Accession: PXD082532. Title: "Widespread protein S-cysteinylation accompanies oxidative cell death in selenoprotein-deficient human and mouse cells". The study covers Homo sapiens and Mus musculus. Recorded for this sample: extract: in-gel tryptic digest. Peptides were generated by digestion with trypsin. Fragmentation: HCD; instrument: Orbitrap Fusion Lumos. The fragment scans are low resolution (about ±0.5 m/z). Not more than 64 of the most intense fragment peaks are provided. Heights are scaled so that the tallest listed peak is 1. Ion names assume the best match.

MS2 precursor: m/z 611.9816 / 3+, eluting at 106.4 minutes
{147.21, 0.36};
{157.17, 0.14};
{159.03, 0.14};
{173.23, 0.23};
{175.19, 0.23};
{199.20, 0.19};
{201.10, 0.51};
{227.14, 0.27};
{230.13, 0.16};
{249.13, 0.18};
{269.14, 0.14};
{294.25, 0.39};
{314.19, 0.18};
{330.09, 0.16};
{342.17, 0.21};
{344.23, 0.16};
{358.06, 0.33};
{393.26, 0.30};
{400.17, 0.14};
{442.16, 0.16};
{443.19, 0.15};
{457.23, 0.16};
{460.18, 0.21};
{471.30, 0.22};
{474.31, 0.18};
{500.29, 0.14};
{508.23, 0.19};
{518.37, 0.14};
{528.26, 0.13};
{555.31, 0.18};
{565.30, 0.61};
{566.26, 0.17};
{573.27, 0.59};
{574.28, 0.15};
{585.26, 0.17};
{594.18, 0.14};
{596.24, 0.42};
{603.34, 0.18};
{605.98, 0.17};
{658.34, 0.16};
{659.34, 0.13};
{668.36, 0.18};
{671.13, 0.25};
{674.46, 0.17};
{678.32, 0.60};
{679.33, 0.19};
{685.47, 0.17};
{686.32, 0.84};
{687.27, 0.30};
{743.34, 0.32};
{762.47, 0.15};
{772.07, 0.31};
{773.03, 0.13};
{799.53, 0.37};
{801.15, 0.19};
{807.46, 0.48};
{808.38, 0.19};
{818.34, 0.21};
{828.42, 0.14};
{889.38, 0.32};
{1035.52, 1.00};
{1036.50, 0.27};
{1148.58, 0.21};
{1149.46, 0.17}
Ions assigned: y1 +K = 147.21, y2 +F = 294.25, y3 +V = 393.26, y4 +D = 508.23, y5 +G = 565.30, y6 +I = 678.32, y7 +E = 807.46, y8 +C(nem) = 1035.52, y8²⁺ = 518.37, y9 +I = 1148.58, b2 +TK = 230.13, b3²⁺ +D = 173.23, b4 +D = 460.18, b5 +I = 573.27, b6 +I = 686.32, b7 +I = 799.53, b7²⁺ = 400.17, b4-H2O = 442.16, b5-H2O = 555.31, b6-H2O = 668.36, a6 = 658.34, precursor-H2O³⁺ = 605.98, y5 M+1 = 566.26, b5 M+1 = 574.28, y6 M+1 = 679.33, b6 M+1 = 687.27, y7 M+1 = 808.38, y8 M+1 = 1036.50, y9 M+1 = 1149.46
Putative peptide: TKDDIIIC(nem)EIGDVFK (prob. 99%)
Modified residues: N-ethylmaleimide on C8 | Error: -0.0 ppm | Intensity explained: 56% | Cleavages seen: 13 of 14 | From protein: Sorting and assembly machinery component 50 homolog (SAMM50, Q9Y512) | Residues: 58-72 | Organism: Homo sapiens | Order not shown by the fragments: T1-K2